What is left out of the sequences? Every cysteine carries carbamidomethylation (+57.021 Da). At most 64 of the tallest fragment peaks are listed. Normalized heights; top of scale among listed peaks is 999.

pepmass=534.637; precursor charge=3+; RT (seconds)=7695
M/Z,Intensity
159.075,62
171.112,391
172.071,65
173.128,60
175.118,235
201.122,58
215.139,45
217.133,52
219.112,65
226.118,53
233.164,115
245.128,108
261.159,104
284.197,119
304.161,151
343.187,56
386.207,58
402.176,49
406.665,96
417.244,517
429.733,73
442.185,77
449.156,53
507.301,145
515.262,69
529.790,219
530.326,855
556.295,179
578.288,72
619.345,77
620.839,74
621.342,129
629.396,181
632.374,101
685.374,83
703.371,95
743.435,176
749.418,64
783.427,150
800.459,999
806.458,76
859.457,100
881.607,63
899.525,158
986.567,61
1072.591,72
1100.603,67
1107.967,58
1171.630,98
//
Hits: {"AVLFANSVGNVLIER": 0.99}
Formula: C72H120N20O21 | Calculated mass: 1600.8937 Da | Share of listed intensity explained: 66% | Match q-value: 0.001 | Specificity: one end was not made by the enzyme
Annotation:
800.459 y_7
530.326 y_4
417.244 y_3
171.112 b_2
175.118 y_1
629.396 y_5
743.435 y_6
899.525 y_8
304.161 y_2
783.427 y_7-NH3
284.197 b_3
233.164 internal LF-CO
261.159 internal LF
859.457 b_9
1171.630 y_11
703.371 b_7
1100.603 y_10
172.071 internal GN
219.112 internal FA
986.567 y_9

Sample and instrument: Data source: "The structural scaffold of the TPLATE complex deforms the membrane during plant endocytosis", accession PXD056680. The sample derives from Arabidopsis thaliana. Enzyme used for proteolysis: trypsin.